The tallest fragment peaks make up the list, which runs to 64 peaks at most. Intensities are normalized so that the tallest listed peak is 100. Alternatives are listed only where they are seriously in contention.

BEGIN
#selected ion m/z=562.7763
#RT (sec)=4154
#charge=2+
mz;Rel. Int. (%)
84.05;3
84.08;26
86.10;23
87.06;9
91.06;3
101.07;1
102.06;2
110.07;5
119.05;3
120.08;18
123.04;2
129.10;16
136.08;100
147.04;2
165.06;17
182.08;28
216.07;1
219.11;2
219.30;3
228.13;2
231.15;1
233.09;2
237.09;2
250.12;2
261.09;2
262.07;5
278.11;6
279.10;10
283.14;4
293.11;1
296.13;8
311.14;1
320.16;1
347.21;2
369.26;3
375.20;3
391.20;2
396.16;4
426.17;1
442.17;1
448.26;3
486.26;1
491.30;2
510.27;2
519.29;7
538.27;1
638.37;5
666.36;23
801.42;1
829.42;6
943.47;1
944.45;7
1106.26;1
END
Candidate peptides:
1. KYGVAFYNY | 0.99
Monoisotopic mass: 1123.5338 Da
Error: +3.7 ppm
Backbone bonds with an ion: 5 of 8
Species: Homo sapiens
Neutral mass: 1123.538 Da
Residues whose order the peaks leave open: K1-V4
What each peak is: imm(K-17) = 84.08 | imm(N) = 87.06 | imm(F) = 120.08 | imm(Y) = 136.08 | y1 = 182.08 | int. AF = 219.11 | int. GVA = 228.13 | y2-18 = 278.11 | y2-17 = 279.10 | int. FY-28 = 283.14 | y2 = 296.13 | int. FY = 311.14 | int. YGV = 320.16 | int. GVAF = 375.20 | int. YGVA = 391.20 | y3-17 = 442.17 | b4 = 448.26 | a5 = 491.30 | b5 = 519.29 | a6 = 638.37 | b6 = 666.36 | b7 = 829.42 | b8 = 943.47

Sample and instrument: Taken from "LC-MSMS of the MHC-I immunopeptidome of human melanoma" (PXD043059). The sample originates from Homo sapiens. Experimental condition: extract: MHC class I immunoprecipitated peptides. No protease step here; the peptides were measured undigested. Spectrometer: orbitrap.